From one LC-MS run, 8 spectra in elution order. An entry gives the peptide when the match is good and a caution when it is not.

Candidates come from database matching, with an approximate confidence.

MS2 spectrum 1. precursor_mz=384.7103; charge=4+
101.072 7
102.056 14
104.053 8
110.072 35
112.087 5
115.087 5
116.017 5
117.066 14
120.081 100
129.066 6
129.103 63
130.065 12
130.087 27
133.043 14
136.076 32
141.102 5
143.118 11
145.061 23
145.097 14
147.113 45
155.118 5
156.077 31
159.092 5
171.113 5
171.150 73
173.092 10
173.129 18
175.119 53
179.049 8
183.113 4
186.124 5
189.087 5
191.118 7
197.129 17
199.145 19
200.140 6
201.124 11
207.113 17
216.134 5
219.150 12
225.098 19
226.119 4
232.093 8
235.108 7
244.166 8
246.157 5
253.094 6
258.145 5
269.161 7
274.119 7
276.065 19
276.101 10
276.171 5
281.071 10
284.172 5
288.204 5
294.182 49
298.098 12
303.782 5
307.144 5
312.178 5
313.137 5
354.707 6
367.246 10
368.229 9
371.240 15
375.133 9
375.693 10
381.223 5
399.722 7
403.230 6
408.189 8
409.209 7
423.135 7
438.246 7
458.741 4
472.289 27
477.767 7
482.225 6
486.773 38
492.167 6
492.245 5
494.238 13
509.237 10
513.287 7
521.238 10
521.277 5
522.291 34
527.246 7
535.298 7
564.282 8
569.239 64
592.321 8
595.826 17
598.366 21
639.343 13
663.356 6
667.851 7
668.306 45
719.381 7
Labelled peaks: Imm-H (110.072), Imm-R-NH3 (112.087), Imm-F (120.081), y1-H2O+ (129.103), y1-NH3+ (130.087), y1+ (147.113), a2+ (173.129), b2-H2O+ (183.113), y3++ (191.118), b2+ (201.124), int(SGS) (232.093), b3+ (258.145), y2+ (284.172), y3+ (381.223), y4+ (438.246), y9-H2O++ (477.767), y9++ (486.773), b5+ (492.245), y10-H2O++ (513.287), y10++ (522.291), y5+ (535.298), int(PRPSPG) (592.321), y11++ (595.826), y12++ (639.343), y13++ (667.851), y7+ (719.381)
First choice: LSGSFAPRPSPGPHK with an M+1 precursor (almost certain, 99%)
Theoretical neutral mass: 1533.8052 Da

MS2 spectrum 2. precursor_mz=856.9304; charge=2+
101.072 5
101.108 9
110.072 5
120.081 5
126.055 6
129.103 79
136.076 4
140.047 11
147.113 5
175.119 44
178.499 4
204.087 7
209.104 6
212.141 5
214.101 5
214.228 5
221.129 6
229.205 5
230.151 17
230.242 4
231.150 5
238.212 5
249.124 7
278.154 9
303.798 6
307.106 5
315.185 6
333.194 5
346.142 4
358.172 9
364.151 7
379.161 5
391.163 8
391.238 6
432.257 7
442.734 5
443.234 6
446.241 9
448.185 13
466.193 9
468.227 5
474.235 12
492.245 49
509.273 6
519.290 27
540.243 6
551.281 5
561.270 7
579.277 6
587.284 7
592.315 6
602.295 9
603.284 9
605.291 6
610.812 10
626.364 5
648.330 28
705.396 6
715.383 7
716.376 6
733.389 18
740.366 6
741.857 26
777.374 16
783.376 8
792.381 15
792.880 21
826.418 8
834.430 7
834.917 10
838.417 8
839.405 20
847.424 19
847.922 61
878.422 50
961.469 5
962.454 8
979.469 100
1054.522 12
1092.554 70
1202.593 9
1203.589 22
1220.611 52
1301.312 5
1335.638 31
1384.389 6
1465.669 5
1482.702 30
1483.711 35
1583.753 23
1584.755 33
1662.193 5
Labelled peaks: Imm-Q (101.072), a1+ (101.108), Imm-F (120.081), y1+ (175.119), b2-H2O+ (212.141), int(TF-CO) (221.129), b2+ (230.151), int(TF) (249.124), int(TFD-H2O) (346.142), int(TFD) (364.151), int(FDQ) (391.163), y3+ (432.257), b4-H2O+ (474.235), b4+ (492.245), y4+ (519.290), b5-H2O+ (602.295), y10++ (610.812), y5+ (648.330), a6+ (705.396), b6-H2O+ (715.383), b6+ (733.389), y12++ (741.857), y6+ (777.374), y13-H2O++ (783.376), y13++ (792.381), y13++ isotope (792.880), b7+ (834.430), prec-H2O++ (847.424), prec-NH3++ (847.922), y7+ (878.422), y8+ (979.469), y9+ (1092.554), y10-H2O+ (1202.593), y10-NH3+ (1203.589), y10+ (1220.611), y11+ (1335.638), y12-NH3+ (1465.669), y12+ (1482.702), y12+ isotope (1483.711), y13+ (1583.753), y13+ isotope (1584.755)
First choice: KTFDQLTTEESKER with an M+1 precursor (almost certain, 99%)
Theoretical neutral mass: 1710.8424 Da

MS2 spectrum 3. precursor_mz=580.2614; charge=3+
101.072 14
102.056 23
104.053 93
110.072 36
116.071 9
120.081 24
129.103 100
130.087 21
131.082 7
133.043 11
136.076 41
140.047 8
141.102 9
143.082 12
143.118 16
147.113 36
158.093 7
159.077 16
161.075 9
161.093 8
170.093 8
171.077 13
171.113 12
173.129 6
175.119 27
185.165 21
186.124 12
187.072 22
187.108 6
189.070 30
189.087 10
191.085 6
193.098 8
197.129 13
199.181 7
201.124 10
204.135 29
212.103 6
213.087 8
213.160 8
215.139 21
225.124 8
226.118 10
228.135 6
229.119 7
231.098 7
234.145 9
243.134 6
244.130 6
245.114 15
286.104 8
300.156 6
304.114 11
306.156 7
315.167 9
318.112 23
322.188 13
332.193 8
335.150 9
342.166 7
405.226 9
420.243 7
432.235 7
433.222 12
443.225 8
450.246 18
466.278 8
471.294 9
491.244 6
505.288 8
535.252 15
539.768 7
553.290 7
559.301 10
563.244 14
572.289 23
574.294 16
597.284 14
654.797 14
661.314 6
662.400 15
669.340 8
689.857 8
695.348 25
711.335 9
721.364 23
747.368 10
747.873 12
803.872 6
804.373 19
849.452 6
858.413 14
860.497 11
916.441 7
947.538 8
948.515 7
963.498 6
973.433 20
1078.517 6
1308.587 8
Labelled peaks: Imm-Q (101.072), Imm-E (102.056), Imm-M (104.053), Imm-F (120.081), y1-H2O+ (129.103), y1-NH3+ (130.087), y1+ (147.113), a2+ (161.075), y2-H2O+ (186.124), y2-NH3+ (187.108), b2+ (189.070), y2+ (204.135), int(GEI) (300.156), y3-NH3+ (315.167), b3+ (318.112), y3+ (332.193), y4-NH3+ (443.225), y9++ (539.768), y5+ (574.294), y10++ (597.284), y11++ (654.797), y12++ (711.335), y6+ (721.364), y14++ (804.373), y7+ (849.452), y8+ (963.498), y9+ (1078.517), y11+ (1308.587)
First choice: MGEIDN[Deamidated]DNKFNQQGK (almost certain, 98%)
Theoretical neutral mass: 1737.7628 Da

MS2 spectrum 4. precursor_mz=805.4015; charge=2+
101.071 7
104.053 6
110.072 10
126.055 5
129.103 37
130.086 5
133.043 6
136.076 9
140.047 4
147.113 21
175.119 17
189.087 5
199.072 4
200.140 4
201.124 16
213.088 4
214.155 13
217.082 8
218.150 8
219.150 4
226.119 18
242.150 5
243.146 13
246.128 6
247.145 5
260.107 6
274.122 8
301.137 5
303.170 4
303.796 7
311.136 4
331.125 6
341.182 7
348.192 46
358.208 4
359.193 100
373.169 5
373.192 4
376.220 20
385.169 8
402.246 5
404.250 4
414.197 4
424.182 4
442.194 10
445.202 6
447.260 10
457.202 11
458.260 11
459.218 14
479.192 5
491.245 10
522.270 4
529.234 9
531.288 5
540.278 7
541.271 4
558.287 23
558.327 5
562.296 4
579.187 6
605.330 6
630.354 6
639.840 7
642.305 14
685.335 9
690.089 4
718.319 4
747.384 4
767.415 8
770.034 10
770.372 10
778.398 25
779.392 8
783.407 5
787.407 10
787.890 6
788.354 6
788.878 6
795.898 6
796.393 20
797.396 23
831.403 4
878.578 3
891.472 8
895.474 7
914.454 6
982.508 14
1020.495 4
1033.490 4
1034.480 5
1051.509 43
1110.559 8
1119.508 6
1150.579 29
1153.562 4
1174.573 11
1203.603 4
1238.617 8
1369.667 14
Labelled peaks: y1-H2O+ (129.103), y1-NH3+ (130.086), Imm-C(cam) (133.043), y1+ (147.113), a2+ (189.087), b2-H2O+ (199.072), y2-H2O+ (200.140), y2-NH3+ (201.124), b2+ (217.082), y2+ (218.150), int(NK) (243.146), int(C[Carbamidomethyl]I-CO) (246.128), int(VC[Carbamidomethyl]) (260.107), int(C[Carbamidomethyl]I) (274.122), b3+ (331.125), y4-H2O+ (358.208), y4-NH3+ (359.193), int(TVDG) (373.169), int(VC[Carbamidomethyl]I) (373.192), y4+ (376.220), b4-NH3+ (442.194), b4+ (459.218), y5+ (491.245), b5-H2O+ (540.278), b5+ (558.287), y12++ (639.840), b6+ (718.319), y14++ (747.384), y8+ (778.398), prec-H2O++ (795.898), prec-NH3++ (796.393), b7+ (831.403), y9+ (891.472), y10-H2O+ (1033.490), y10-NH3+ (1034.480), y10+ (1051.509), y11+ (1150.579)
First choice: DTNKVC[Carbamidomethyl]ISTVDGTAK with an M+1 precursor (almost certain, 99%)
Theoretical neutral mass: 1607.7825 Da

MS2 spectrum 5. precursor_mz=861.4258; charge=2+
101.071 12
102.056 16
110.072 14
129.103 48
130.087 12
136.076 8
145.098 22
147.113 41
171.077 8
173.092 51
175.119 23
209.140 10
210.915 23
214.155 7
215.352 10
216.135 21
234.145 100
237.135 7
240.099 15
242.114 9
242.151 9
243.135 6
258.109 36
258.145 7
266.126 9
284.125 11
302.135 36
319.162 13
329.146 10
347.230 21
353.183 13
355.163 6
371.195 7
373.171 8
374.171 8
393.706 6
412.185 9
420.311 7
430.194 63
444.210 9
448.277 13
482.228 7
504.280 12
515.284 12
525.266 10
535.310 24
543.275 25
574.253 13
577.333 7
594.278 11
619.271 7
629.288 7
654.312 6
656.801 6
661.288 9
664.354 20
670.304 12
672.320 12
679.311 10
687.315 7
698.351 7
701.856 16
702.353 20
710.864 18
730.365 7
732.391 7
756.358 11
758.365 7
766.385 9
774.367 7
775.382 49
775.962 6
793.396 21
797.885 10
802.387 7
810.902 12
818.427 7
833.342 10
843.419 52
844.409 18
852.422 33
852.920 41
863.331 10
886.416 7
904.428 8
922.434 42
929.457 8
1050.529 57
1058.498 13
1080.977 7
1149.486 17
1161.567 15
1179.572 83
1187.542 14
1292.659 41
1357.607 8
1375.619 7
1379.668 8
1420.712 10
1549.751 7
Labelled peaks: none made
First choice: unassigned

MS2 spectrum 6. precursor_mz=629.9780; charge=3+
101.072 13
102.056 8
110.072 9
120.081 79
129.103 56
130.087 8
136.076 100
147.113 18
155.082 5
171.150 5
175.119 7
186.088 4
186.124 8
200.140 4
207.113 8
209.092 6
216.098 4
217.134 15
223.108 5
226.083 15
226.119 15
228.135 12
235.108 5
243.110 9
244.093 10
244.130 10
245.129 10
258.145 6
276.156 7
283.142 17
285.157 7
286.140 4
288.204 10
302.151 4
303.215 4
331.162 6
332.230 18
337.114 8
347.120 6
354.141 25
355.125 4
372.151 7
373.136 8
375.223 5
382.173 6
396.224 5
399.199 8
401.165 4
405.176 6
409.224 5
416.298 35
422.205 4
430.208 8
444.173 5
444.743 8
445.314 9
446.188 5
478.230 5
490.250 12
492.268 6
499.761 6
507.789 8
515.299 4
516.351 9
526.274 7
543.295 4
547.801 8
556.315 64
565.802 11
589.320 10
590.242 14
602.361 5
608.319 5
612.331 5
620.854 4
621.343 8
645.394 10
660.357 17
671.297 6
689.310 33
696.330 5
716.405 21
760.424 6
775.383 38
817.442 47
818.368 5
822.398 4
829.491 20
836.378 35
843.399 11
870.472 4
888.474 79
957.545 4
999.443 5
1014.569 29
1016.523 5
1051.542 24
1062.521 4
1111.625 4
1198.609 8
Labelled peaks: Imm-E (102.056), Imm-F (120.081), y1-H2O+ (129.103), y1-NH3+ (130.087), Imm-Y (136.076), y1+ (147.113), int(GK) (186.124), int(YA-CO) (207.113), b2-H2O+ (226.119), int(YA) (235.108), int(AGD) (244.093), b2+ (244.130), b3+ (331.162), y3+ (332.230), int(SSGD) (347.120), int(AGDE) (373.136), b4-NH3+ (401.165), y8++ (409.224), y9++ (444.743), y4+ (445.314), y5+ (516.351), y10++ (526.274), b6+ (590.242), y6+ (645.394), b7-H2O+ (671.297), b7+ (689.310), y7+ (760.424), y8+ (817.442), b8-H2O+ (818.368), y16++ (822.398), b8+ (836.378), y9-H2O+ (870.472), y9+ (888.474), b9+ (999.443), y10+ (1051.542), y11+ (1198.609)
First choice: DKSSGDVFYAGDEAIGKK with an M+1 precursor (almost certain, 99%)
Theoretical neutral mass: 1885.9058 Da

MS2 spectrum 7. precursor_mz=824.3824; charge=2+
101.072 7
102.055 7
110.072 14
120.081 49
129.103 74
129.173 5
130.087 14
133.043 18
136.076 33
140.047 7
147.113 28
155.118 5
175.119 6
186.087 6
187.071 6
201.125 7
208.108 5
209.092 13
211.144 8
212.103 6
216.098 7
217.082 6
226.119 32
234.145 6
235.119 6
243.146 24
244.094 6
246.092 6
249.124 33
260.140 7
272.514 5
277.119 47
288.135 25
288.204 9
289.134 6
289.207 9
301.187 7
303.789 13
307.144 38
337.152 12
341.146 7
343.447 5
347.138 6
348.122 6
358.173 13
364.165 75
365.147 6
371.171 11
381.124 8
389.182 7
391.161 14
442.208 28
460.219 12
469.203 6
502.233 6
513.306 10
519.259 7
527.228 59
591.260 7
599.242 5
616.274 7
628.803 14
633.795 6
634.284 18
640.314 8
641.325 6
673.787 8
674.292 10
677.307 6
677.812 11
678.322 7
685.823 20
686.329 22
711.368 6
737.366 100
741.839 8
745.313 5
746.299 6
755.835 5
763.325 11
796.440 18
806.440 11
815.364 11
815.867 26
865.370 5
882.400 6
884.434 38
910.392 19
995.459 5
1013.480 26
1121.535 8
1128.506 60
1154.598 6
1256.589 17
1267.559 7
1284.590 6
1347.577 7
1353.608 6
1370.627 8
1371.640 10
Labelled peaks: Imm-E (102.055), Imm-F (120.081), y1-H2O+ (129.103), y1-NH3+ (130.087), Imm-C(cam) (133.043), Imm-Y (136.076), y1+ (147.113), int(PL) (211.144), int(EN-CO) (216.098), int(NK) (243.146), int(EN) (244.094), a2+ (249.124), b2+ (277.119), y2-H2O+ (289.134), y2+ (307.144), y3-NH3+ (347.138), int(NKD) (358.173), y3+ (364.165), int(YGC[Carbamidomethyl]) (381.124), b3+ (391.161), b4-NH3+ (502.233), b4+ (519.259), y4+ (527.228), int(PLYGC[Carbamidomethyl]) (591.260), b5-H2O+ (616.274), y10++ (628.803), b5+ (634.284), y5+ (640.314), y11-NH3++ (677.307), y11-NH3++ isotope (677.812), y11++ (685.823), y11++ isotope (686.329), y6+ (737.366), y12-NH3++ (741.839), b6-H2O+ (745.313), b6-NH3+ (746.299), b6+ (763.325), prec-NH3++ (815.364), prec-NH3++ isotope (815.867), a7+ (882.400), y7+ (884.434), b7+ (910.392), y8-H2O+ (995.459), y8+ (1013.480), y9+ (1128.506), y10+ (1256.589), y11-NH3+ (1353.608)
First choice: FENKDEFPLYGC[Carbamidomethyl]K with an M+1 precursor (almost certain, 99%)
Theoretical neutral mass: 1645.7446 Da

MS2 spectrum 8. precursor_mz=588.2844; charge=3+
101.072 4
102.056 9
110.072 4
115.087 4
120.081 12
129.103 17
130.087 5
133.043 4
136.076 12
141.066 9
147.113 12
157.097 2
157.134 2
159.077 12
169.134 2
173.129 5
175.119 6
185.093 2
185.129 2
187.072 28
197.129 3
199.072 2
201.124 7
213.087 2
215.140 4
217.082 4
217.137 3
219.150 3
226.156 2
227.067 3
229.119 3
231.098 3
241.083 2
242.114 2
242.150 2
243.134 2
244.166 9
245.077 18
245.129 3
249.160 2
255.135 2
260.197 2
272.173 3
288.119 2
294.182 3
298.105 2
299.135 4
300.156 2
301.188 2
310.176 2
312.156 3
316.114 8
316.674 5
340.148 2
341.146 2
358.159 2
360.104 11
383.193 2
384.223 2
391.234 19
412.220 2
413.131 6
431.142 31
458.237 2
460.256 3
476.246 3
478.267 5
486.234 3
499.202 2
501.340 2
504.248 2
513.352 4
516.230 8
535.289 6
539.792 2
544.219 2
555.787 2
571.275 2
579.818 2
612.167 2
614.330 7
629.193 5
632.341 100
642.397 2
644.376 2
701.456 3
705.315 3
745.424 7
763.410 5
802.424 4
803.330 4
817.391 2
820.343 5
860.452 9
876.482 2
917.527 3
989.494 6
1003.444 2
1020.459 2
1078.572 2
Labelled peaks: Imm-E (102.056), a2+ (129.103), Imm-C(cam) (133.043), b2+ (157.097), y1+ (175.119), b4+ (384.223), y4-H2O+ (458.237), y4+ (476.246), y6+ (705.315), y7+ (820.343), y9+ (1020.459)
First choice: VGNLC[Carbamidomethyl]VVTVDNDTAER with an M+1 precursor (about even, 55%); else VGN[Deamidated]LC[Carbamidomethyl]VVTVDNDTAER (less likely, 15%)
The extra dalton could be deamidation or an isotope peak.

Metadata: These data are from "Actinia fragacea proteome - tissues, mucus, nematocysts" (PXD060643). This sample is of Actinia fragacea origin. Experimental condition: extract: SDT buffer protein extract, trypsin digest. Digestion enzyme: trypsin. Instrument: Q Exactive HF; fragmentation: HCD.